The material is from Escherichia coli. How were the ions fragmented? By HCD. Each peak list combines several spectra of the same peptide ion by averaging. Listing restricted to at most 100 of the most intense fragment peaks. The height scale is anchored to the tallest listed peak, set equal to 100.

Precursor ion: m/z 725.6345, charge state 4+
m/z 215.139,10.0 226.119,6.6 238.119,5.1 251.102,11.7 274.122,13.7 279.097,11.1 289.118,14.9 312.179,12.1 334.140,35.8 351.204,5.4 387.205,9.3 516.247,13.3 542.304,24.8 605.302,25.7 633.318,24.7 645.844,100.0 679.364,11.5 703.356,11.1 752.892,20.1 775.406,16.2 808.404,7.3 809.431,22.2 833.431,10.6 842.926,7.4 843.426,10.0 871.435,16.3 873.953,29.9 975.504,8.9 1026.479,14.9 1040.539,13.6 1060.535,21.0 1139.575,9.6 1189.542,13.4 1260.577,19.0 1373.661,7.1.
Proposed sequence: VAASQGVELGAGIEIVDPEVVRESYVGR, 60%
Identified fragments: 645.844: y11(2+), 873.953: y15(2+), 809.431: y14(2+), 752.892: y13(2+), 1040.539: b12, 703.356: y12(2+)